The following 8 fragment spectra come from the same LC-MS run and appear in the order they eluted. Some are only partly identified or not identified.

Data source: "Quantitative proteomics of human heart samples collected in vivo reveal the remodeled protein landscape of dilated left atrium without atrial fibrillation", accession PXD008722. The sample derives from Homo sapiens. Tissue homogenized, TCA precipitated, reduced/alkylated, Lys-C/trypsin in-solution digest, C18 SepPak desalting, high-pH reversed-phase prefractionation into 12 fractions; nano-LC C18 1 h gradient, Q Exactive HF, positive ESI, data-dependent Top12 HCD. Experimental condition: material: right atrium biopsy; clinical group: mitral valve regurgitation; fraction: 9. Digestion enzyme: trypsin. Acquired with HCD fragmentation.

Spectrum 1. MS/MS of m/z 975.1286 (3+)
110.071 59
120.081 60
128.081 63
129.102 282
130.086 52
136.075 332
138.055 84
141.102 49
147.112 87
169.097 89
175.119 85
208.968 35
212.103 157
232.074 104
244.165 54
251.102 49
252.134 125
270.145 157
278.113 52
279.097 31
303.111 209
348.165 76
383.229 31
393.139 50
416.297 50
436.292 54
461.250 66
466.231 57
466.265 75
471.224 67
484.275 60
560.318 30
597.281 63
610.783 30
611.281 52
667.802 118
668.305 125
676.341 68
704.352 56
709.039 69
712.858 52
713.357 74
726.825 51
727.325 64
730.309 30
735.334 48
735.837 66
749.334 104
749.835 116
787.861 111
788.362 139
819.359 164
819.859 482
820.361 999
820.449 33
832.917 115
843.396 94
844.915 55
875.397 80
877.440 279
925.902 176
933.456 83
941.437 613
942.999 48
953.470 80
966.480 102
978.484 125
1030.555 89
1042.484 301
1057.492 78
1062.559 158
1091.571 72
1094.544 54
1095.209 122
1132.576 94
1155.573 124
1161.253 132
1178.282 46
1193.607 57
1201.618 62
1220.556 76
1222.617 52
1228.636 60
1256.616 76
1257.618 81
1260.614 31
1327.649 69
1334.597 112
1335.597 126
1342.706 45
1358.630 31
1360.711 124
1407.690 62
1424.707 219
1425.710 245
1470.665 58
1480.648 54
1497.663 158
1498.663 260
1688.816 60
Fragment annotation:
m/z 941.437: y(8)
m/z 136.075: imm. Y
m/z 1042.484: y(9)
m/z 129.102: y(1)-H2O
m/z 877.440: y(8)-CH4SO
m/z 1498.663: b(12) 13C
m/z 1425.710: y(13) 13C
m/z 1424.707: y(13)
m/z 1497.663: b(12)
m/z 270.145: int. PAT
m/z 1335.597: b(11) 13C
m/z 668.305: b(11)^2 13C
m/z 252.134: int. PAT-H2O
m/z 978.484: y(9)-CH4SO
m/z 1155.573: y(10)
m/z 1360.711: y(13)-CH4SO
m/z 667.802: b(11)^2
m/z 749.835: b(12)^2 13C
m/z 1334.597: b(11)
m/z 749.334: b(12)^2
m/z 843.396: b(7)
m/z 147.112: y(1)
m/z 1257.618: y(11) 13C
m/z 875.397: b(15)-NH3^2
m/z 1057.492: b(9)
m/z 1220.556: b(10)
m/z 1256.616: y(11)
m/z 713.357: y(13)^2 13C
m/z 1091.571: y(10)-CH4SO
m/z 1327.649: y(12)
m/z 471.224: y(8)^2
m/z 597.281: b(5)-H2O
m/z 1407.690: y(13)-NH3
m/z 484.275: int. PATLT
m/z 110.071: imm. H
m/z 466.231: y(4)
m/z 611.281: b(10)^2 13C
m/z 712.858: y(13)^2
m/z 130.086: y(1)-NH3
m/z 393.139: int. DYN
m/z 383.229: int. PATL
m/z 610.783: b(10)^2
m/z 730.309: b(6)
ID: ADYKHDIVDYNYPATLTPSYQTAM[Oxidation]K via the M+2 peak [secure, 99%]
Modifications: oxidation on M24; Neutral mass: 2922.364 Da (M+2 peak); Stretches of unproven order: A1-D6, V8-D9, P18-Q21, T22-M24

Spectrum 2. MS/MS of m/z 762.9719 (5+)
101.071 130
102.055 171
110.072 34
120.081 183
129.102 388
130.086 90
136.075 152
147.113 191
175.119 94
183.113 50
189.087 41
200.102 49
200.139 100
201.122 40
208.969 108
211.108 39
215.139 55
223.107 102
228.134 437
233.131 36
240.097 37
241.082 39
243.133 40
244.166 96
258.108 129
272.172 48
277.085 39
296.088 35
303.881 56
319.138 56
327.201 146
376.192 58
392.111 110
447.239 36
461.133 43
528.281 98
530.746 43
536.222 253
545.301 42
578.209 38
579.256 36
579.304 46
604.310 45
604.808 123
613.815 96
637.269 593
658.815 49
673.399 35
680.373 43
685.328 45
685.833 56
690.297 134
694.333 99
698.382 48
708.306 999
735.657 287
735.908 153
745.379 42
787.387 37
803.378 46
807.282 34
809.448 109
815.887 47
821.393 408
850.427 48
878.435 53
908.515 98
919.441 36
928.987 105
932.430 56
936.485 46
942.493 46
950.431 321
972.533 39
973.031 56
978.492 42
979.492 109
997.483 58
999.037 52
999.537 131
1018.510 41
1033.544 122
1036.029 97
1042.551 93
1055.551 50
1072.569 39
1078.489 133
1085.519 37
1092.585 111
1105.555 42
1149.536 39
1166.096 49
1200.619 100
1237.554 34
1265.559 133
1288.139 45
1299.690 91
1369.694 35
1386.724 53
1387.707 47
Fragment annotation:
m/z 708.306: y(6)
m/z 637.269: y(5)
m/z 228.134: b(2)
m/z 821.393: y(7)
m/z 950.431: y(8)
m/z 536.222: y(4)
m/z 120.081: imm. F
m/z 102.055: imm. E
m/z 327.201: b(3)
m/z 690.297: y(6)-H2O
m/z 1078.489: y(9)
m/z 999.537: b(19)^2 13C
m/z 101.071: imm. Q
m/z 258.108: int. QE
m/z 1033.544: b(20)-H2O^2
m/z 392.111: int. M[Oxidation]ED
m/z 1200.619: b(11)
m/z 200.139: a(2)
m/z 528.281: b(5)-NH3
m/z 175.119: y(1)
m/z 1042.551: b(20)^2
m/z 1299.690: b(12)
m/z 376.192: y(3)
m/z 319.138: y(5)^2
m/z 932.430: y(8)-H2O
m/z 215.139: int. TL
m/z 1386.724: b(13)
m/z 999.037: b(19)^2
m/z 183.113: int. LS-H2O
m/z 200.102: int. AQ
m/z 942.493: b(18)^2
m/z 803.378: y(7)-H2O
m/z 530.746: y(9)-H2O^2
m/z 545.301: b(5)
m/z 201.122: int. LS
m/z 243.133: int. EI
m/z 1149.536: y(10)
m/z 277.085: int. M[Oxidation]E
m/z 211.108: b(2)-NH3
m/z 240.097: int. QE-H2O
m/z 1369.694: b(13)-NH3
m/z 673.399: b(6)
ID: LNVFAKPEATEVSPNKGTLSVM[Oxidation]EDSAQEIATC[Carbamidomethyl]NSR via the M+1 peak [secure, 98%]
Modifications: oxidation on M22 and carbamidomethylation on C32; Neutral mass: 3809.823 Da (M+1 peak); Stretches of unproven order: L1-N2, F4-A5, P7-E11, P14-T18, V21-S25, N33-S34

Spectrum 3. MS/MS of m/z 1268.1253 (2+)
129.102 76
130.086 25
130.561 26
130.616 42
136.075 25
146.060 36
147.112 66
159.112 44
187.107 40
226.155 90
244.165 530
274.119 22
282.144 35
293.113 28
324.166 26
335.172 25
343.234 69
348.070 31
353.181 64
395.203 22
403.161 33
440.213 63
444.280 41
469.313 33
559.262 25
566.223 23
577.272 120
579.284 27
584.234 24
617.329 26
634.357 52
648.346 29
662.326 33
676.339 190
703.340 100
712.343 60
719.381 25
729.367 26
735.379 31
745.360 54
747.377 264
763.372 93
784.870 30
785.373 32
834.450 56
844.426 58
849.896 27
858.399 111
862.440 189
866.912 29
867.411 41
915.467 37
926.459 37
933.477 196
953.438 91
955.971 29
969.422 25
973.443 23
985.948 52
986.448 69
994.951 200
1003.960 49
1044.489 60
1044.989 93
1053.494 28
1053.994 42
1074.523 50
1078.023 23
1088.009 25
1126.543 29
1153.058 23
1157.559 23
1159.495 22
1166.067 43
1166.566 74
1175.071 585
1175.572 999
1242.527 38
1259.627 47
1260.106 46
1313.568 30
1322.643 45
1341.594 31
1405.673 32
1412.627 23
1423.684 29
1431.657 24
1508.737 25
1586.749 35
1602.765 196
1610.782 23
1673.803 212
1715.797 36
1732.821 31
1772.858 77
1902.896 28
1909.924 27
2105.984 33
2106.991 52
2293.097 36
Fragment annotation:
m/z 1175.572: y(21)^2 13C
m/z 1175.071: y(21)^2
m/z 244.165: y(2)
m/z 1673.803: y(14)
m/z 1602.765: y(13)
m/z 933.477: b(10)
m/z 862.440: b(9)
m/z 577.272: int. PPSASH
m/z 763.372: b(8)
m/z 226.155: y(2)-H2O
m/z 1772.858: b(17)
m/z 129.102: y(1)-H2O
m/z 1166.566: y(21)-NH3^2
m/z 343.234: y(3)
m/z 147.112: y(1)
m/z 353.181: int. PPSA
m/z 440.213: int. PPSAS
m/z 844.426: b(9)-H2O
m/z 834.450: a(9)
m/z 745.360: b(8)-H2O
m/z 634.357: y(5)
m/z 159.112: a(2)
m/z 1166.067: y(21)-H2O^2
m/z 444.280: y(4)
m/z 187.107: b(2)
m/z 926.459: y(7)
m/z 915.467: b(10)-H2O
m/z 282.144: int. PPS
m/z 735.379: a(8)
m/z 1126.543: y(20)^2
m/z 293.113: int. YE
m/z 579.284: int. PSASHV
m/z 1909.924: y(16)
m/z 324.166: int. SHV
m/z 617.329: y(5)-NH3
m/z 136.075: imm. Y
m/z 1508.737: b(15)
m/z 1088.009: b(20)-H2O^2
m/z 130.086: y(1)-NH3
m/z 584.234: int. TYEW[Trp->Kynurenin]
m/z 1157.559: y(9)-NH3
m/z 1078.023: y(19)^2
m/z 395.203: int. ASHV
ID: SVPPSASHVAPTETFTYEW[Trp->Kynurenin]TVPK [probable, 90%]
Modifications: oxidation to kynurenine on W19; Precursor mass error: +1.2 ppm; Neutral mass: 2534.236 Da; Stretches of unproven order: S1-V2, S5-S7, P11-F15

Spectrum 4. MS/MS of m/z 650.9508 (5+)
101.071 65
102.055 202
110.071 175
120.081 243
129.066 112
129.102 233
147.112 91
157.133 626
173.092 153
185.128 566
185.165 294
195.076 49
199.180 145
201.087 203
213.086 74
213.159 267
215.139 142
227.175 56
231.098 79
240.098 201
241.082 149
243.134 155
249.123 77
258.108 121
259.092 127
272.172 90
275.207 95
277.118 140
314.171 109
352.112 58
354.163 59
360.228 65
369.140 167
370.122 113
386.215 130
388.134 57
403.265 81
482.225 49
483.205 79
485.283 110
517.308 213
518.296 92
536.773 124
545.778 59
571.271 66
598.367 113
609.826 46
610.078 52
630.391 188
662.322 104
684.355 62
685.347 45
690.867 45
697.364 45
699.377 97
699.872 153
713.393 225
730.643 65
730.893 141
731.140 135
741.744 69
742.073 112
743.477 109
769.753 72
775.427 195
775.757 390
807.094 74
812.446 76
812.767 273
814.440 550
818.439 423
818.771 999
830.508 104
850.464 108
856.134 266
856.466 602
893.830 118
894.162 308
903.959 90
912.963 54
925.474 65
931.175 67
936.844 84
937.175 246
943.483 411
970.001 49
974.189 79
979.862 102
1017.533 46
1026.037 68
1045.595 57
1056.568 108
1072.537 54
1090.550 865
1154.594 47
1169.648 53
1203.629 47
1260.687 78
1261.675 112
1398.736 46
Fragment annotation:
m/z 818.771: y(21)^3
m/z 157.133: a(2)
m/z 856.466: y(22)^3
m/z 185.128: b(2)
m/z 775.757: y(20)^3
m/z 894.162: y(23)^3
m/z 937.175: y(24)^3
m/z 129.102: y(1)-H2O
m/z 517.308: y(4)
m/z 102.055: imm. E
m/z 630.391: y(5)
m/z 110.071: imm. H
m/z 699.872: y(12)^2
m/z 742.073: y(19)^3
m/z 1261.675: y(11)
m/z 314.171: b(3)
m/z 743.477: y(6)
m/z 830.508: y(7)
m/z 979.862: y(25)^3
m/z 275.207: y(2)
m/z 147.112: y(1)
m/z 403.265: y(3)
m/z 571.271: b(5)
m/z 101.071: imm. Q
m/z 684.355: b(6)
m/z 1045.595: y(9)
m/z 1398.736: y(12)
m/z 690.867: y(12)-H2O^2
ID: LAEQELIETSERVQLLHSQ[Deamidated]NTSLINQKK [favoured, 80%] / LAEQELIETSERVQLLHSQN[Deamidated]TSLINQKK [outside chance, 10%] / LAEQELIETSERVQ[Deamidated]LLHSQNTSLINQKK [outside chance, 5%]
Localization is not certain.
Neutral mass: 3249.718 Da

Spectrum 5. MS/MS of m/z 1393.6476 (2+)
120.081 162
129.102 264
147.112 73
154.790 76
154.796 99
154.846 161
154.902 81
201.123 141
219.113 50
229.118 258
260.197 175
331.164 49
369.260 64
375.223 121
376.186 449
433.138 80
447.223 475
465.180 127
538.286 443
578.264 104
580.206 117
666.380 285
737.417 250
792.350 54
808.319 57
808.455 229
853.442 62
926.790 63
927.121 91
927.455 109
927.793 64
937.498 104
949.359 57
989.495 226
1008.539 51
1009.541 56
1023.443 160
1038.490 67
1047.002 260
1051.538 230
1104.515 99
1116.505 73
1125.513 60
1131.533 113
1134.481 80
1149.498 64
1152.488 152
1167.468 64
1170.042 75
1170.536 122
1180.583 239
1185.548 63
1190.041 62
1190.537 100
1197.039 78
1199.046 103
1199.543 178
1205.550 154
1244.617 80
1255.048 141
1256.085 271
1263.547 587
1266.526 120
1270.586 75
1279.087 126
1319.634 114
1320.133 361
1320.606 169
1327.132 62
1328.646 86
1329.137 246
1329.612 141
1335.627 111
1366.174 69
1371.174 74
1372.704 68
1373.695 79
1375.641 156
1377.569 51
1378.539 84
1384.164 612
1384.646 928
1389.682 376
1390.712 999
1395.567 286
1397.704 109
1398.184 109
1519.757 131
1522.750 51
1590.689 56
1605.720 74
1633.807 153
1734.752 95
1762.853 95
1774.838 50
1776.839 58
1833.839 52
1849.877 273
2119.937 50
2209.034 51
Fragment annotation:
m/z 1390.712: y(12)
m/z 1263.547: b(22)^2
m/z 447.223: b(4)
m/z 376.186: b(3)
m/z 538.286: y(4)
m/z 1395.567: b(12)
m/z 666.380: y(5)
m/z 1849.877: y(16)
m/z 129.102: y(1)-H2O
m/z 1047.002: y(18)^2
m/z 229.118: b(2)
m/z 737.417: y(6)
m/z 1180.583: y(10)
m/z 1051.538: y(9)
m/z 808.455: y(7)
m/z 989.495: y(17)^2
m/z 260.197: y(2)
m/z 120.081: imm. F
m/z 1023.443: b(9)
m/z 1205.550: y(21)^2
m/z 1633.807: y(14)
m/z 1152.488: b(10)
m/z 1255.048: b(22)-NH3^2
m/z 201.123: a(2)
m/z 1519.757: y(13)
m/z 465.180: int. FAMD
m/z 1279.087: y(22)^2
m/z 1170.536: y(20)^2 13C
m/z 375.223: y(3)
m/z 1266.526: b(11)
m/z 1335.627: y(23)^2
m/z 937.498: y(8)
m/z 578.264: b(5)
m/z 1104.515: y(19)^2
m/z 1734.752: b(15)
m/z 1762.853: y(15)
m/z 1378.539: b(12)-NH3
m/z 433.138: int. AMDD
m/z 1134.481: b(10)-H2O
m/z 1373.695: y(12)-NH3
m/z 1197.039: b(21)-H2O^2
m/z 1170.042: y(20)^2
m/z 1270.586: y(22)-NH3^2
m/z 1605.720: b(14)
m/z 147.112: y(1)
m/z 1372.704: y(12)-H2O
m/z 1038.490: y(18)-NH3^2
m/z 808.319: b(7)
m/z 1377.569: b(12)-H2O
m/z 219.113: int. FA
ID: DIFAMDDKSENEPIENEAAKYDLK via the M+1 peak [secure, 99%]
Modifications: none; Neutral mass: 2785.281 Da (M+1 peak); Stretches of unproven order: P13-I14

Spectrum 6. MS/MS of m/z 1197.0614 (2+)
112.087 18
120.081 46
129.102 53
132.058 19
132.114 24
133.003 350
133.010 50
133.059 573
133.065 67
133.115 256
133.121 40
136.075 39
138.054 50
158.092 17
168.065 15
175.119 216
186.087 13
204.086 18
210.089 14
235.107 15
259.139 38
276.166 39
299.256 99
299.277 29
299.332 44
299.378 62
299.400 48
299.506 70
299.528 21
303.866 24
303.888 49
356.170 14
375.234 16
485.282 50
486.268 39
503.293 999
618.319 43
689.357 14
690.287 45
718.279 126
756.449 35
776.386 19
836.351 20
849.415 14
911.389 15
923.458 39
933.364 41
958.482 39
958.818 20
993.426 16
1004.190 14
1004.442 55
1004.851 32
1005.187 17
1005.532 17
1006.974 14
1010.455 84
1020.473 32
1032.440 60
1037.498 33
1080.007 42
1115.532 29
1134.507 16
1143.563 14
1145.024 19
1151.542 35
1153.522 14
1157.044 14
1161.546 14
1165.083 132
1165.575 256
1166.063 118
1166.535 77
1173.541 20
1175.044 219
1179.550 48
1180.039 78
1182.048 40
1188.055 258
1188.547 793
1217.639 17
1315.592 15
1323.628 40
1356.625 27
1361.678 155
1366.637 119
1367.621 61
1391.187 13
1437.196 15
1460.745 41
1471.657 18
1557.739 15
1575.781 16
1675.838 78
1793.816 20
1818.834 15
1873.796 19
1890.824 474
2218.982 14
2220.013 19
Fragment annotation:
m/z 503.293: y(4)
m/z 1188.547: precursor-NH3^2
m/z 1890.824: b(17)
m/z 1188.055: precursor-H2O^2
m/z 175.119: y(1)
m/z 1361.678: y(12)
m/z 718.279: b(6)
m/z 1675.838: y(15)
m/z 1032.440: b(9)
m/z 1004.442: a(9)
m/z 485.282: y(4)-H2O
m/z 120.081: imm. F
m/z 690.287: a(6)
m/z 618.319: y(5)
m/z 1080.007: y(19)^2
m/z 933.364: b(8)
m/z 1460.745: y(13)
m/z 276.166: y(2)
m/z 486.268: y(4)-NH3
m/z 923.458: y(8)
m/z 136.075: imm. Y
m/z 259.139: y(2)-NH3
m/z 1151.542: y(10)
m/z 1037.498: y(9)
m/z 1020.473: y(9)-NH3
m/z 1115.532: y(20)^2
m/z 1356.625: b(12)
m/z 776.386: y(7)
m/z 1873.796: b(17)-NH3
m/z 112.087: imm. R-NH3
m/z 158.092: y(1)-NH3
m/z 375.234: y(3)
m/z 1134.507: y(10)-NH3
m/z 235.107: b(2)
m/z 689.357: y(6)
m/z 2218.982: b(20)
m/z 186.087: int. GQ
ID: YAFGQETNVPLNNFSADQVTR + a sodium ion in place of a proton (+21.982 Da) (site open) [probable, 90%]
Neutral mass: 2392.108 Da

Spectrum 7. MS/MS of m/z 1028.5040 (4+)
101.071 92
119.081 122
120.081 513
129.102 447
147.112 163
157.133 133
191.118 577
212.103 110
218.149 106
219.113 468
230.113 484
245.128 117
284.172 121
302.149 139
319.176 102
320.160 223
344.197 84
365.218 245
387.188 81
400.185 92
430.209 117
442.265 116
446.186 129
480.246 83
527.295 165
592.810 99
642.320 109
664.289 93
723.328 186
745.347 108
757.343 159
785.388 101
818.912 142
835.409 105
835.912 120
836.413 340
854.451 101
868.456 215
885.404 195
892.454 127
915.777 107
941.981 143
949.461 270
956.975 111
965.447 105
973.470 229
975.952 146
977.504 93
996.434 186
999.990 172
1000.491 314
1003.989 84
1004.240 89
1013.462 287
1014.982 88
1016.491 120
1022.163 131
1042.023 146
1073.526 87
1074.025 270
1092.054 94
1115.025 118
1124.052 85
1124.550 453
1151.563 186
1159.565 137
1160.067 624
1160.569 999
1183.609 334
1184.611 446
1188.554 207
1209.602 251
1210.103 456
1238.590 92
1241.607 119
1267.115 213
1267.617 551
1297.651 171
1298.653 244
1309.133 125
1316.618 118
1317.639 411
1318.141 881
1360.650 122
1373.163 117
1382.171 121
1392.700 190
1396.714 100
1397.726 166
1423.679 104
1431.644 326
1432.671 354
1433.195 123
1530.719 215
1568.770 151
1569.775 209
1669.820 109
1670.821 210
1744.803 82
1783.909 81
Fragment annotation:
m/z 120.081: imm. F
m/z 129.102: y(1)-H2O
m/z 1431.644: y(12)
m/z 1013.462: y(9)
m/z 1530.719: y(13)
m/z 868.456: b(16)^2
m/z 1188.554: y(21)^2
m/z 885.404: y(8)
m/z 1392.700: b(13)
m/z 996.434: y(9)-NH3
m/z 527.295: y(5)
m/z 147.112: y(1)
m/z 757.343: y(7)
m/z 1042.023: b(19)^2
m/z 941.981: b(17)^2
m/z 818.912: b(15)^2
m/z 157.133: a(2)
m/z 284.172: y(2)
m/z 1241.607: b(23)^2
m/z 1316.618: y(11)
m/z 1115.025: y(20)^2
m/z 442.265: b(4)
m/z 642.320: y(6)
m/z 965.447: y(17)^2
m/z 977.504: b(18)^2
m/z 101.071: imm. Q
m/z 1014.982: y(18)^2
m/z 344.197: int. PFV
m/z 480.246: int. STKY
m/z 1744.803: y(15)
ID: AIKEGDLSTKYDAPFVFAEVNADVVDW[Trp->Kynurenin]IQQDDGSVHK [probable, 85%] / anything else [outside chance, 15%]
Modifications: oxidation to kynurenine on W27; Precursor mass error: +0.3 ppm; Neutral mass: 4109.987 Da; Stretches of unproven order: A1-E4, G5-A13, P14-F15, N21-A22, W27-I28, G33-V35

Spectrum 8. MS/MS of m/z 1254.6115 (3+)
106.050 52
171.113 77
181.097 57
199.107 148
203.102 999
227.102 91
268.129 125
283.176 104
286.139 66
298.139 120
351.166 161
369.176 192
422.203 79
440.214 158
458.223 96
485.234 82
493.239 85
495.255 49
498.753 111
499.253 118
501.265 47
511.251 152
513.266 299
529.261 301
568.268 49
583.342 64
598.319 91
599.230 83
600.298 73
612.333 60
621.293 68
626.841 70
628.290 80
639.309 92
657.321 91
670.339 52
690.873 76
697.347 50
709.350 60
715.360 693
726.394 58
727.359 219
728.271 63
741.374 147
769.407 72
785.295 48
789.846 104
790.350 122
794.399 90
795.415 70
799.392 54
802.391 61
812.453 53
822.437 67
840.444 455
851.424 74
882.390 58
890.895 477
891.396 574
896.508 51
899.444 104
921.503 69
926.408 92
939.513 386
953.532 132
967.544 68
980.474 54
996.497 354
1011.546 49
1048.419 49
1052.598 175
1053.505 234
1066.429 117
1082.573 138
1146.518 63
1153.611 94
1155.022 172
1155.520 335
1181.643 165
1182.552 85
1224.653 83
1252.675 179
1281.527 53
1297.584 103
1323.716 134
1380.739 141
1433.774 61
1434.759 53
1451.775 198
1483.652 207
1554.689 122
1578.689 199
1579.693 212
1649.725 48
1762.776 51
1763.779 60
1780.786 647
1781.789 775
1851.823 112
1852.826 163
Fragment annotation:
m/z 203.102: y(2)
m/z 1781.789: y(18) 13C
m/z 715.360: y(7)
m/z 1780.786: y(18)
m/z 891.396: y(18)^2 13C
m/z 890.895: y(18)^2
m/z 840.444: b(9)
m/z 939.513: b(10)
m/z 996.497: y(10)
m/z 1155.520: y(24)^2 13C
m/z 529.261: int. PTSTAA
m/z 513.266: int. PGKTE
m/z 727.359: b(8)
m/z 1483.652: y(15)
m/z 1451.775: b(16)
m/z 369.176: int. AAPE
m/z 1252.675: b(13)
m/z 1052.598: b(11)
m/z 1155.022: y(24)^2
m/z 1181.643: b(12)
m/z 1852.826: y(19) 13C
m/z 199.107: int. PT
m/z 1380.739: b(15)
m/z 1323.716: b(14)
m/z 268.129: int. PTS-H2O
m/z 1554.689: y(16)
m/z 298.139: int. APE
m/z 499.253: y(10)^2 13C
m/z 1851.823: y(19)
m/z 498.753: y(10)^2
m/z 899.444: y(9)
m/z 283.176: int. PGK
m/z 1297.584: y(13)
m/z 458.223: int. PTSTA
m/z 926.408: y(19)^2
m/z 598.319: b(7)
m/z 227.102: int. PE
m/z 1182.552: y(12)
m/z 599.230: int. PEAGED
m/z 485.234: b(6)
m/z 171.113: b(2)
m/z 600.298: y(6)-H2O
m/z 921.503: b(10)-H2O
m/z 822.437: b(9)-H2O
m/z 286.139: int. PTS
m/z 1146.518: y(24)-NH3^2
m/z 802.391: y(8)
m/z 1763.779: y(18)-H2O 13C
m/z 709.350: b(8)-H2O
m/z 882.390: y(18)-NH3^2
m/z 181.097: int. PT-H2O
m/z 812.453: a(9)
m/z 106.050: y(1)
m/z 1762.776: y(18)-H2O
m/z 697.347: y(7)-H2O
ID: VAGEGALELVLEAAGAPTSTAAPEAGEDEGPPSPGKTEPS via the M+2 peak [secure, 99%]
Modifications: none; Neutral mass: 3760.813 Da (M+2 peak); Stretches of unproven order: V1-A2, G3-A6, P17-A21, P23-E24, G26-E27, E29-G30, P34-E38